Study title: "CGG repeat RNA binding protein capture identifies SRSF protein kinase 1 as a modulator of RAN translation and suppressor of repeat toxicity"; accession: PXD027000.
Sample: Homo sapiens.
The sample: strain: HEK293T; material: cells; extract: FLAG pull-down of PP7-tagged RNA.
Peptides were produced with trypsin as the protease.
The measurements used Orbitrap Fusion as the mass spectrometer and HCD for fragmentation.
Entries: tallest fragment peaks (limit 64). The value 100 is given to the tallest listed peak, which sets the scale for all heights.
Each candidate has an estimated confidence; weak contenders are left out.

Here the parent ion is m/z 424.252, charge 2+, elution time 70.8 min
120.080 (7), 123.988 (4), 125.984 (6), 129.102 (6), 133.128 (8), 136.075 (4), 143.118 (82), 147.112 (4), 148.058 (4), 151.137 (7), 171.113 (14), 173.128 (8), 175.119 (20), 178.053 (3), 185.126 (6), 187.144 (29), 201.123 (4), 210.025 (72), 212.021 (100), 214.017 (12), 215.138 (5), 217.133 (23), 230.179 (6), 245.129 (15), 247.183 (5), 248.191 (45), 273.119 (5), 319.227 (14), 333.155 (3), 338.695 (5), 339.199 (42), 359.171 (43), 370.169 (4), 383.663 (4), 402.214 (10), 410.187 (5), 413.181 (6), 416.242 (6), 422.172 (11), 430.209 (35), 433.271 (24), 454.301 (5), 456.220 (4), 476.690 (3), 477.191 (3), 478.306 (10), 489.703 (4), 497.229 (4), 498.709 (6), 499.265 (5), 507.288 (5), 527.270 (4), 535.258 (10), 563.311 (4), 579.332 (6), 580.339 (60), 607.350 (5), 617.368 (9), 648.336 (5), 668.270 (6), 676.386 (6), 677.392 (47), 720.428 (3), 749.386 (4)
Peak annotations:
- y_1 +K[+4.0251], 151.137
- y_2 +P, 248.191
- y_3 +A, 319.227
- y_4 +N, 433.271
- y_5 +F, 580.339
- y_6 +P, 677.392
- y_6 2+, 339.199
- b_2 +AV, 171.113
- y_1-H2O, 133.128
- y_2-H2O, 230.179
- y_4-NH3, 416.242
- y_5-NH3, 563.311
- a_2, 143.118
- internal FNA, 333.155
- internal PFN, 359.171
- internal PFNA, 430.209
- imm F, 120.080
Match: AVPFNAPK[+4.0251] - 99%
Molecular formula: C40H58[2H]4N10O10; Monoisotopic mass: 846.4901 Da; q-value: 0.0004; Precursor neutral mass: 846.489 Da